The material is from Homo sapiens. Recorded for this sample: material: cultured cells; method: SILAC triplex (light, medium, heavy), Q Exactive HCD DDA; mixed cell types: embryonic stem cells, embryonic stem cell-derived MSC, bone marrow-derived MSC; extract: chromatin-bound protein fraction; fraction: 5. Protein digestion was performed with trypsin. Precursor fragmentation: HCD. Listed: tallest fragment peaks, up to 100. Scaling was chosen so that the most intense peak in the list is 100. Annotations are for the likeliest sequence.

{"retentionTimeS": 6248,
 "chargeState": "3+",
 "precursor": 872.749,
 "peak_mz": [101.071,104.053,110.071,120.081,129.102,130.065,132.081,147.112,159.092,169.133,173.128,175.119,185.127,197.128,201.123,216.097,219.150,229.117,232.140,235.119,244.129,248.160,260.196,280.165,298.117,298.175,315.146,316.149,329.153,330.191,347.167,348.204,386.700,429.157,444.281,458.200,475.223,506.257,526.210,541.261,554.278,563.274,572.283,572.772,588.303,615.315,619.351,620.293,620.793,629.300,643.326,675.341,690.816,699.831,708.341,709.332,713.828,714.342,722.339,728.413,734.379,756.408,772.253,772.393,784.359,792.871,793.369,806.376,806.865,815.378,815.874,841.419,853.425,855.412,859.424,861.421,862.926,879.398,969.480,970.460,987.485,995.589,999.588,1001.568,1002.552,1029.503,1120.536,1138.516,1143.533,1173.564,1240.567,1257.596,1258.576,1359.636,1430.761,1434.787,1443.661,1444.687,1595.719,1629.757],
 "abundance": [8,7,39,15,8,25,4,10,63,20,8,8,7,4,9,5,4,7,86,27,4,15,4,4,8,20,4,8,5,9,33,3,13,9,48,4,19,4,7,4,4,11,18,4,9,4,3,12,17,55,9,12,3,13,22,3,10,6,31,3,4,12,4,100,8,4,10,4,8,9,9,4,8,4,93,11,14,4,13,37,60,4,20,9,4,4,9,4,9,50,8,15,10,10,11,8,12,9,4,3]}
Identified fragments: 175.12 = y1+ +R; 232.14 = y2+ +G; 347.17 = y3+ +N[Deamidated]; 475.22 = y4+ +Q; 588.30 = y5+ +I; 675.34 = y6+ +S; 772.39 = y7+ +P; 386.70 = y7++; 859.42 = y8+ +S; 987.49 = y9+ +Q; 1173.56 = y10+ +W; 1359.64 = y11+ +W; 235.12 = b2+ +HP; 348.20 = b3+ +I; 572.28 = b5+ +SH; 643.33 = b6+ +A; 756.41 = b7+ +I; 1029.50 = b10+ +DGT; 1143.53 = b11+ +N; 1257.60 = b12+ +N; 629.30 = b12++; 1443.66 = b13+ +W; 722.34 = b13++; 1629.76 = b14+ +W; 815.38 = b14++; 879.40 = b15++ +Q; 329.15 = y3-H2O+; 458.20 = y4-NH3+; 841.42 = y8-H2O+; 969.48 = y9-H2O+; 970.46 = y9-NH3+; 330.19 = b3-H2O+; 554.28 = b5-H2O+; 853.43 = b8-H2O+; 506.26 = b10-H2O++; 563.27 = b11-H2O++; 1240.57 = b12-NH3+; 620.29 = b12-H2O++; 620.79 = b12-NH3++; 713.83 = b13-NH3++; 806.38 = b14-H2O++; 806.87 = b14-NH3++; 728.41 = a7+; 173.13 = internal-IS-CO; 185.13 = internal-AI; 201.12 = internal-IS; 216.10 = internal-TN; 229.12 = internal-ID; 280.17 = internal-PIS-H2O; 298.18 = internal-PIS; 315.15 = internal-WQ; 541.26 = internal-PSIQN[Deamidated]; 619.35 = internal-PISHAI; 101.07 = Q immonium; 110.07 = H immonium; 159.09 = W immonium; 815.87 = b14++ isotope
Proposed peptides:
  HPISHAIDGTNNWWQSPSIQN[Deamidated]GR [high]
Molecular formula: C114H166N36O36
Calculated monoisotopic mass: 2615.2265 Da
Matched intensity: 72%
Bonds covered: 18 of 22
From protein: Laminin subunit alpha-1 (LAMA1, P25391)
Taxon: Homo sapiens
Neutral mass: 2615.225 Da
Residues whose order the peaks leave open: H1-P2, S4-H5, D8-T10